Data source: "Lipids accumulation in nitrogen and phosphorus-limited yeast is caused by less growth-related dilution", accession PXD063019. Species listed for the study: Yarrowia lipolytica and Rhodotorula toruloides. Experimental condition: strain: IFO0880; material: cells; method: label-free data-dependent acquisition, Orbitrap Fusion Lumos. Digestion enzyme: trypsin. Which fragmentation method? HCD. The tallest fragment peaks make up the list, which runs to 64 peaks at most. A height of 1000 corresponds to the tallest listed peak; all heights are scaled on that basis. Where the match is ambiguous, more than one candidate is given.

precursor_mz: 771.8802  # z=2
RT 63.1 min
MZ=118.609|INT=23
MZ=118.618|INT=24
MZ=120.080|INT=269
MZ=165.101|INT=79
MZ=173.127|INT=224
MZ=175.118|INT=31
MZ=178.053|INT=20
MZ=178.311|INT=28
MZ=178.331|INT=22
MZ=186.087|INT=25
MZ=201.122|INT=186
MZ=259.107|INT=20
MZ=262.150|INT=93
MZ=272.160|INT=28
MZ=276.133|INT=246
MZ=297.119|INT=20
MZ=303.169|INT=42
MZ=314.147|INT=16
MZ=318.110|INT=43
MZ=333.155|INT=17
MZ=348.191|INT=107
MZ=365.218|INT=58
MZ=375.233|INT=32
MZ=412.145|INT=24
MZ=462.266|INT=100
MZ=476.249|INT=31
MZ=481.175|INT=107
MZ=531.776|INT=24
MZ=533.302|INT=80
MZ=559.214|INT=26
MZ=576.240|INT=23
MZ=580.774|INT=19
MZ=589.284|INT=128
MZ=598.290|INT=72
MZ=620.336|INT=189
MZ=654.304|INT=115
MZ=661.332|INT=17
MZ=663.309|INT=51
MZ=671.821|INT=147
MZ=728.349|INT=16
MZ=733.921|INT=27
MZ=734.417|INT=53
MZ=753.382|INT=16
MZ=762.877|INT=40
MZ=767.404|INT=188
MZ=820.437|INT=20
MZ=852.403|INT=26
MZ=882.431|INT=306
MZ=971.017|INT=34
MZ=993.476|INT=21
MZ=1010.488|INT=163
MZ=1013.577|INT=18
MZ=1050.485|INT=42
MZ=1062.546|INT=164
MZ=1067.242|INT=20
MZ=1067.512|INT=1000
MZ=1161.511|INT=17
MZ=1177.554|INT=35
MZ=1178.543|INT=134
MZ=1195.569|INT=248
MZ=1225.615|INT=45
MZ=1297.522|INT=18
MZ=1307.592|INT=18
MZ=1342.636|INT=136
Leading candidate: SLFQGQDFSASISR
How sure: confident, 99%
Runners-up: none found
Theoretical neutral mass: 1541.7474 Da; Precursor mass error: -1.0 ppm; Explained intensity: 78%; Cleavages seen: 12 of 13; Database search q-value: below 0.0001
Peaks accounted for:
120.08: immonium F
173.13: a2+
175.12: y1+
186.09: int(QG)
201.12: b2+
262.15: y2+
272.16: int(ASI)
276.13: int(FQ)
314.15: int(QGQ)
333.16: int(FQG)
348.19: b3+
375.23: y3+
462.27: y4+
476.25: b4+
533.30: y5+
589.28: y11-H2O++
598.29: y11++
620.34: y6+
661.33: b6+
663.31: y12-NH3++
671.82: y12++
762.88: parent-H2O++
767.40: y7+
882.43: y8+
1010.49: y9+
1050.49: y10-NH3+
1067.51: y10+
1177.55: y11-H2O+
1178.54: y11-NH3+
1195.57: y11+
1342.64: y12+